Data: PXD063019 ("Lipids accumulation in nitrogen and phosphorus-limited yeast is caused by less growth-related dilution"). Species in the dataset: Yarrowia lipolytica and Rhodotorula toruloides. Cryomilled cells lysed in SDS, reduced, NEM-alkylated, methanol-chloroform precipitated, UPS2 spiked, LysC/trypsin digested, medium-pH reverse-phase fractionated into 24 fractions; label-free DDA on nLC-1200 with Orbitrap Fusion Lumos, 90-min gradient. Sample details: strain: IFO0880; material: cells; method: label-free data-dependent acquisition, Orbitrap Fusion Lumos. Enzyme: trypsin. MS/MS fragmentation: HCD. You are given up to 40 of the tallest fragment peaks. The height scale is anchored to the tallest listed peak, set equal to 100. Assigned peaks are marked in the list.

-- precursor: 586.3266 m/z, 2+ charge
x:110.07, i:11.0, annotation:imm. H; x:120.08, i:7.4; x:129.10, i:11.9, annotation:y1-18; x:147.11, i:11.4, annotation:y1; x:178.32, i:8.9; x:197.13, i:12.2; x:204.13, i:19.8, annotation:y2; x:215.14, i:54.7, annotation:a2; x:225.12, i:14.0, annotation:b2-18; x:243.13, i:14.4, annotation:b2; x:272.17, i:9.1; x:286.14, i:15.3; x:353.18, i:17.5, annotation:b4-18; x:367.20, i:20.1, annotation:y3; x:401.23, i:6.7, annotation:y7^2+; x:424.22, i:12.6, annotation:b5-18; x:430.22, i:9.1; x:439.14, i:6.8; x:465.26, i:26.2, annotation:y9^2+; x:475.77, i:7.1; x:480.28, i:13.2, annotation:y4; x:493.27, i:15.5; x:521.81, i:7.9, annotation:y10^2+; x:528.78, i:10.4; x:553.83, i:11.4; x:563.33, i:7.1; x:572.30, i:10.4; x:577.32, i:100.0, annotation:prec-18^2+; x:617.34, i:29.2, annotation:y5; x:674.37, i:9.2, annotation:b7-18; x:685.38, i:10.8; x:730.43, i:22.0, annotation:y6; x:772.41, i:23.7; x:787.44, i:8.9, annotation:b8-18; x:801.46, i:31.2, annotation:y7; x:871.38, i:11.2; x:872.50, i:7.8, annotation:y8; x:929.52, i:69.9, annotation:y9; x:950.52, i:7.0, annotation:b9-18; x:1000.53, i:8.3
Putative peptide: ELGAAIHLYGK [secure]
Formula: C54H86N14O15; Matched intensity: 74%; Bonds covered: 10 of 10